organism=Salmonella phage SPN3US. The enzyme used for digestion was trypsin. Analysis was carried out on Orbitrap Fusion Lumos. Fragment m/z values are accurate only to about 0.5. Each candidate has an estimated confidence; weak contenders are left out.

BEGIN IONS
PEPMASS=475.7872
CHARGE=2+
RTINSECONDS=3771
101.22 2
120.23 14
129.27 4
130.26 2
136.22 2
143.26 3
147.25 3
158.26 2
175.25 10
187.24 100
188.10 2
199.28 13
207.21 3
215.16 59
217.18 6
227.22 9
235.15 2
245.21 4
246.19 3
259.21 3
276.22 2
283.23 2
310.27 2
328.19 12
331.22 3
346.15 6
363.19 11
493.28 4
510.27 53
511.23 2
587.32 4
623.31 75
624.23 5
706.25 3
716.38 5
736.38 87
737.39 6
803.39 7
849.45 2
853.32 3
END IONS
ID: TLILFSTR
Confidence: secure, 99%
Mods: none | Formula: C44H75N11O12 | Monoisotopic mass: 949.5597 Da | Precursor mass error: +0.2 ppm | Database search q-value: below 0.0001 | Order taken from the database: none
Identified fragments: y1 = 175.25, y2 = 276.22, y3 = 363.19, y4 = 510.27, y5 = 623.31, y6 = 736.38, y7 = 849.45, b2 = 215.16, b3 = 328.19, y2-NH3 = 259.21, y3-NH3 = 346.15, y4-NH3 = 493.28, b3-H2O = 310.27, a2 = 187.24, imm(F) = 120.23, y4 isotope = 511.23, y5 isotope = 624.23, y6 isotope = 737.39